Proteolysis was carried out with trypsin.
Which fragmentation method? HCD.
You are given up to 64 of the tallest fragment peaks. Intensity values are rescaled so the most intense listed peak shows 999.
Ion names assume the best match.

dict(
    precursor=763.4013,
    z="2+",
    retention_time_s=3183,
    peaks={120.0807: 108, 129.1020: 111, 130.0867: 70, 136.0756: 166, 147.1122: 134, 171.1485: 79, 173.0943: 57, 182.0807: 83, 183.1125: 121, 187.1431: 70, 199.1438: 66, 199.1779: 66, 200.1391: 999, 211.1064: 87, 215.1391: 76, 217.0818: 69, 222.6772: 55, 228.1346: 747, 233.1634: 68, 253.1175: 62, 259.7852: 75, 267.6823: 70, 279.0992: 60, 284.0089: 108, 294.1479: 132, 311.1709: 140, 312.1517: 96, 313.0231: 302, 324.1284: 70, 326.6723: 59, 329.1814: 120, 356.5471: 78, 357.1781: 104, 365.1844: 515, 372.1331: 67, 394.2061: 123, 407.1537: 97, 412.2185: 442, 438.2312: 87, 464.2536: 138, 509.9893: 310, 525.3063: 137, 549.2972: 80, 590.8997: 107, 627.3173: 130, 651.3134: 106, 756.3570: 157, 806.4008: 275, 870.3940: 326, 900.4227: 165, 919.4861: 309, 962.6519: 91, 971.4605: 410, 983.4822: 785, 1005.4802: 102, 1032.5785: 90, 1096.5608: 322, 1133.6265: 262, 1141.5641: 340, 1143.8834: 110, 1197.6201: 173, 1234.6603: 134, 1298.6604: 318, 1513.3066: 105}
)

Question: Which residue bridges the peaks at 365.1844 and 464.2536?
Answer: Subtraction gives 99.0692, which matches the residue mass of valine (V) (99.0684).

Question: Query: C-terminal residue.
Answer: K, lysine.

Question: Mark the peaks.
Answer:
200.14  a2
983.48  y8
228.13  b2
365.18  y3
412.22  b4-18
870.39  y7
1096.56  y9
1298.66  y11
919.49  y8-64
806.40  y7-64
1197.62  y10
136.08  imm Y
756.36  y6
311.17  b3-18
464.25  y4
525.31  b5-18
147.11  y1
1234.66  y11-64
294.15  y2
627.32  y5
329.18  b3
129.10  y1-18
357.18  int LNE
407.15  int NEY
312.15  b3-17
211.11  b2-17
215.14  int LT
130.09  y1-17
187.14  int LT-28

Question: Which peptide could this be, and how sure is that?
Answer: NLTTILNEYVAM(ox)K (prob. 0.99)